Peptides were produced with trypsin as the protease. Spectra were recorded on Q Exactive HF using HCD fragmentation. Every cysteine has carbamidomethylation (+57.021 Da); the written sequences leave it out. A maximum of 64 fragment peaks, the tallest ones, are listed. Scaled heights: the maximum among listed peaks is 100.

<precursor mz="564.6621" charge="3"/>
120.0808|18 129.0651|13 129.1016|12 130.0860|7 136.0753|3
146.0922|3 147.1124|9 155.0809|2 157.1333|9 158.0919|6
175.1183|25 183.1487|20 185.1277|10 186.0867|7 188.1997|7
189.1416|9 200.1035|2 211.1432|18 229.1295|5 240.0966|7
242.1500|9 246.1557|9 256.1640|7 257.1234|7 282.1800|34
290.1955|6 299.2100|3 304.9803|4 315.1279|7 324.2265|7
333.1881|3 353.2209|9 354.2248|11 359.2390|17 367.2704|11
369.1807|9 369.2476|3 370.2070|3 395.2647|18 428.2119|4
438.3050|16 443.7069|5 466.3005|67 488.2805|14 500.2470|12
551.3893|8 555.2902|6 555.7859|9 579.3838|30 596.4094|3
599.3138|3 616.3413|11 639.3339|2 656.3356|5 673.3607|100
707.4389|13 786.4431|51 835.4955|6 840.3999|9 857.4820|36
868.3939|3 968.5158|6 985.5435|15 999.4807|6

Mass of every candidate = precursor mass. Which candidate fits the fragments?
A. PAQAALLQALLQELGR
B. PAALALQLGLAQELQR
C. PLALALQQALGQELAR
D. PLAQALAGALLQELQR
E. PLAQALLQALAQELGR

C, PLALALQQALGQELAR. b and y ions that find a matching peak: 1 for A, 5 for B, 16 for C, 5 for D and 9 for E.

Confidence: 0.99
Peak labels:
internal LA-CO: 157.13
y1-NH3: 158.09
y1: 175.12
a2: 183.15
internal LA: 185.13
internal GQ: 186.09
internal QA: 200.10
b2: 211.14
y2-NH3: 229.13
internal LQ: 242.15
y2: 246.16
internal ALA: 256.16
internal QQ: 257.12
b3: 282.18
internal GQE: 315.13
y3: 359.24
a4: 367.27
internal LALA: 369.25
internal LQQ: 370.21
b4: 395.26
internal LGQE: 428.21
a5: 438.31
b5: 466.30
y4: 488.28
a6: 551.39
b6: 579.38
y5-NH3: 599.31
y5: 616.34
y6-NH3: 656.34
y6: 673.36
b7: 707.44
y7: 786.44
b8: 835.50
y8: 857.48
y9-NH3: 968.52
y9: 985.54